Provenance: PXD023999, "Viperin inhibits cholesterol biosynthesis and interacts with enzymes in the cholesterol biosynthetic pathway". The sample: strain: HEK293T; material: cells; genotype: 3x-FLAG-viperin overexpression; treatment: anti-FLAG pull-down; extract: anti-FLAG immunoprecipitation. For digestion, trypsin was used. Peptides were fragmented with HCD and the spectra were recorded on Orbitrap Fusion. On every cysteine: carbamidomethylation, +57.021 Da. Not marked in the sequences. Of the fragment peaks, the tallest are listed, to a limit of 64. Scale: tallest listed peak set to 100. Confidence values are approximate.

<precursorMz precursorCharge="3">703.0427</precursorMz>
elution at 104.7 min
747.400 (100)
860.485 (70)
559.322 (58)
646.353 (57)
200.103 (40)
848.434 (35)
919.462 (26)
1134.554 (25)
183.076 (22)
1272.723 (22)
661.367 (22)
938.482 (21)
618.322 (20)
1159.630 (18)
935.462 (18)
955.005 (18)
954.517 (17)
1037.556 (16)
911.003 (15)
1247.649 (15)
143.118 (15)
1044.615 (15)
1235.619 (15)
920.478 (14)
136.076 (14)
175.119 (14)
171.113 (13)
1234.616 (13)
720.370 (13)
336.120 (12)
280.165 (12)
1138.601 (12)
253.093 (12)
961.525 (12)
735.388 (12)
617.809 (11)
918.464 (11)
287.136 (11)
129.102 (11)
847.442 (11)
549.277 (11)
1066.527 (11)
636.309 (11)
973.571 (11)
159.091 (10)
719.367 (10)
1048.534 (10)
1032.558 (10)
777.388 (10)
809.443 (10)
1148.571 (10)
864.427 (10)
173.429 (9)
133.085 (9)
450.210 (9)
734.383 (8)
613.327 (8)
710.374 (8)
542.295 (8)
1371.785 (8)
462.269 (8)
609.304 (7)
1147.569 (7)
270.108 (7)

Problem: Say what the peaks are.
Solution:
175.119  y1
462.269  y4
559.322  y5
280.165  y5^2
646.353  y6
747.400  y7
860.485  y8
973.571  y9
1044.615  y10
1159.630  y11
1272.723  y12
1371.785  y13
911.003  y18^2
954.517  y19^2
200.103  b2
287.136  b3
1134.554  b12
1247.649  b13
542.295  y5-NH3
183.076  b2-NH3
270.108  b3-NH3
450.210  internal PAGSH
549.277  internal PAGSHV

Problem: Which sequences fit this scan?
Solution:
1. AQSPAGSHVLDAILTSPSVTR, probability 99%

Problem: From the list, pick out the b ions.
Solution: b2, b3, b12 and b13.

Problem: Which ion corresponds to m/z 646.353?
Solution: For m/z 646.353, the assignment is y6: the last 6 residues (SPSVTR), charge 1+.